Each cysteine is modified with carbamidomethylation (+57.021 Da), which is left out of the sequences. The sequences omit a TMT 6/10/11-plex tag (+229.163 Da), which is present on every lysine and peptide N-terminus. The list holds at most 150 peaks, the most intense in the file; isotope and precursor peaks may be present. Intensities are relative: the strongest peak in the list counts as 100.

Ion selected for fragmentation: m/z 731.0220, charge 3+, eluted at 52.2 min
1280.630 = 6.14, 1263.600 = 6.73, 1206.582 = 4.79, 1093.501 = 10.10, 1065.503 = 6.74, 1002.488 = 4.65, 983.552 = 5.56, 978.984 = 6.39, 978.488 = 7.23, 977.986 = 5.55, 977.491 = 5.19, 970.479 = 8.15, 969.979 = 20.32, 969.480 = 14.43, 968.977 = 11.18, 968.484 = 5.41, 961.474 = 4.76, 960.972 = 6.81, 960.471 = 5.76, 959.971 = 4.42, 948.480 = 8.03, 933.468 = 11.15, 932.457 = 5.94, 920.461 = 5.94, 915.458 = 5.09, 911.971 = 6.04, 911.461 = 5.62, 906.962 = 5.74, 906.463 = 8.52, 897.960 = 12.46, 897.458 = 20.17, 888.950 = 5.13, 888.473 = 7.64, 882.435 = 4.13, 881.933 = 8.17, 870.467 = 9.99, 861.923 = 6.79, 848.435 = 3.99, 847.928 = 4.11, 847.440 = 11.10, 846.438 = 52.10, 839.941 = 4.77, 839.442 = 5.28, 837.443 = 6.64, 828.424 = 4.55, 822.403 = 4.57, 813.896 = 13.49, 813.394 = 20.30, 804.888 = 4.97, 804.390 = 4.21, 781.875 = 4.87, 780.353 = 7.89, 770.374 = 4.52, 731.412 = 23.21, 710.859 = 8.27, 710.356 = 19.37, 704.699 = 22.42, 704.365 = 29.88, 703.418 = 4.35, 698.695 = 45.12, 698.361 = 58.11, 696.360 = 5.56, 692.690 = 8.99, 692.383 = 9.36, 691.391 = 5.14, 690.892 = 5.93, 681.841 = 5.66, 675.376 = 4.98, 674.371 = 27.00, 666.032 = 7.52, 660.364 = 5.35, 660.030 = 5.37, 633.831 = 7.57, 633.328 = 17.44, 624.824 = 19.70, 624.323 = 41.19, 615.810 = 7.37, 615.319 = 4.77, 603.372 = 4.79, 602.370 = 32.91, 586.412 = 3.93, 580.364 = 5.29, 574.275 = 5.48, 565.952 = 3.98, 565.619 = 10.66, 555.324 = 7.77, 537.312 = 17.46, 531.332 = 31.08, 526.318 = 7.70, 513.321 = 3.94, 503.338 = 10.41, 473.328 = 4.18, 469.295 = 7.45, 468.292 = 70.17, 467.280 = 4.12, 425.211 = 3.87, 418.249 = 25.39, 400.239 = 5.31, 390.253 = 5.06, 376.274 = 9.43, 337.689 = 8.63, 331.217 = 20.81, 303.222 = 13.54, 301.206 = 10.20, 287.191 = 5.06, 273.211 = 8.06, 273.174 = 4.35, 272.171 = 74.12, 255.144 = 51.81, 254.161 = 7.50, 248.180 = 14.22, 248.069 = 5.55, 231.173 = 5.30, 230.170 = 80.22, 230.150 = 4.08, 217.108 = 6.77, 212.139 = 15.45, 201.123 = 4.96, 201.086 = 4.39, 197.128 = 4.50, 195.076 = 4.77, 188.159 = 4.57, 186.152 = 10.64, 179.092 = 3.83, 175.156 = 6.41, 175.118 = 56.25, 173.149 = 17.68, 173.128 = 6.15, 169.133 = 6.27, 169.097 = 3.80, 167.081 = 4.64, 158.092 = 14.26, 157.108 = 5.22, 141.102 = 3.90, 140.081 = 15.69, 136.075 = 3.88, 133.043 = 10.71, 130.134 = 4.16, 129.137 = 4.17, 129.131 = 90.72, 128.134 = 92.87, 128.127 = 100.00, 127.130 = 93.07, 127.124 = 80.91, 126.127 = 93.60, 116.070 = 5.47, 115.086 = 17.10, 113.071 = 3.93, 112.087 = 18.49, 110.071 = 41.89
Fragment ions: 175.118: y1 +R, 272.171: y2 +P, 468.292: y4 +PV, 331.217: b1 +T, 418.249: b2 +S, 531.332: b3 +L, 602.370: b4 +A, 846.438: b6 +ED, 933.468: b7 +S, 1093.501: b8 +C, 1206.582: b9 +L, 1263.600: b10 +G, 710.356: b11++ +R, 157.108: y1-H2O, 158.092: y1-NH3, 254.161: y2-H2O, 255.144: y2-NH3, 537.312: y5-H3PO4, 674.371: y6-H3PO4, 337.689: y6-H3PO4++, 624.323: y11-H3PO4++, 681.841: y12-H3PO4++, 781.875: y14-H3PO4++, 881.933: y16-H3PO4++, 400.239: b2-H2O, 513.321: b3-H2O, 828.424: b6-H2O, 915.458: b7-H2O, 770.374: b12-NH3++, 813.394: b13-H3PO4++, 861.923: b14-H3PO4++, 911.461: b15-H3PO4++, 303.222: a1, 390.253: a2, 503.338: a3, 1065.503: a8, 698.361: parent-H3PO4+++, 169.133: int. PV-CO, 173.128: int. SL-CO, 197.128: int. PV, 201.086: int. AE, 201.123: int. SL, 248.069: int. SC, 110.071: imm(H), 112.087: imm(R-NH3), 133.043: imm(C(cam)), 230.170: cleaved tag, 126.127: tag reporter, 127.124: tag reporter, 127.130: tag reporter, 128.127: tag reporter, 128.134: tag reporter, 129.131: tag reporter, 129.137: tag reporter, 130.134: tag reporter, 231.173: cleaved tag M+1, 273.174: y2 M+1, 469.295: y4 M+1, 603.372: b4 M+1, 624.824: y11-H3PO4++ M+1, 675.376: y6-H3PO4 M+1, 698.695: parent-H3PO4+++ M+1, 710.859: b11++ M+1, 813.896: b13-H3PO4++ M+1, 847.440: b6 M+1, 882.435: y16-H3PO4++ M+1, 911.971: b15-H3PO4++ M+1
Candidates:
#1 TSLAEDSCLGRHS[Phospho]PVPR	0.99
Precursor mass error: -0.6 ppm
Intensity explained: 71%
Protein: Nuclear factor of activated T-cells, cytoplasmic 2 (NFATC2, Q13469)
Protein positions: 224-240
Precursor neutral mass: 2190.044 Da

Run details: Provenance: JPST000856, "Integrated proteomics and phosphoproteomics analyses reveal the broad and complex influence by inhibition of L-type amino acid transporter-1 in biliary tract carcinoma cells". Sample from Homo sapiens. Enzyme: trypsin. Acquisition was done on Q Exactive.